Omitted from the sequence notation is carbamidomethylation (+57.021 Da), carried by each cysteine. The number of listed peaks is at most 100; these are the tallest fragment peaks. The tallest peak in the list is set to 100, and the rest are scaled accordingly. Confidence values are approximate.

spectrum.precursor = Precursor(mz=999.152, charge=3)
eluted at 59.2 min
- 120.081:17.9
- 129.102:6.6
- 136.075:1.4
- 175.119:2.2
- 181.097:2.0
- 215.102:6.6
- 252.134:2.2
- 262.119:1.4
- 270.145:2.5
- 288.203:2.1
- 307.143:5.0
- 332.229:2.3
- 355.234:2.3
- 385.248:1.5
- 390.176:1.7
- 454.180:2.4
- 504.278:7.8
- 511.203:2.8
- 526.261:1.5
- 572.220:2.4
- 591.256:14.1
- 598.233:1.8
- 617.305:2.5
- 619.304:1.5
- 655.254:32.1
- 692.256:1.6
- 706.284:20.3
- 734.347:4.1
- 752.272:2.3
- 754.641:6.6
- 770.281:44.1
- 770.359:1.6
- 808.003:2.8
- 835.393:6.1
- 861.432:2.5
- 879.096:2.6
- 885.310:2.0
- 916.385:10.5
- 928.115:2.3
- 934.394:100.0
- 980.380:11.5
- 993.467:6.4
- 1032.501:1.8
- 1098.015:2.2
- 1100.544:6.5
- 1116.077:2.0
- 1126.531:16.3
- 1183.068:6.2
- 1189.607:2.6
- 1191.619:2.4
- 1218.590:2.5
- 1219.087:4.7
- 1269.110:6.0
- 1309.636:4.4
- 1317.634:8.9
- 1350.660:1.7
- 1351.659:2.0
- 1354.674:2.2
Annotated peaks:
mz,ion
120.081,imm(F)
1126.531,y_21++
1317.634,y_25++
504.278,y_5
215.102,b_2
129.102,y_1-H2O
993.467,parent-NH3+++
1183.068,y_22++
1269.110,y_24++
1219.087,y_23++ 13C
1218.590,y_23++
861.432,y_8
270.145,PTA internal
332.229,y_3
252.134,PTA-H2O internal
1098.015,y_20++
1351.659,y_13 13C
1032.501,y_19++
1350.660,y_13
619.304,y_6
Match: VDFPTAIGMVVERDDGSTLMEIDGDKGK
Reliability: fairly high
Mods: none | Formula: C127H207N33O46S2 | Matched intensity: 25% | Bonds covered: 13 of 27 | Precursor neutral mass: 2994.434 Da

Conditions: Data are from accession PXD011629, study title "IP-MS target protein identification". Antibody cross-linked to CNBr-activated Sepharose 4B, pull-down from membrane or nuclear extracts; target band excised from Coomassie-stained SDS-PAGE, in-gel digested; LC-MS/MS on Q Exactive or LTQ Orbitrap Velos. Sample conditions: material: SDS-PAGE gel band of immunoprecipitate; treatment: immunoprecipitation with monoclonal antibody; extract: antibody pull-down, in-gel digest. Proteolytic enzyme: trypsin. The method of fragmentation was HCD.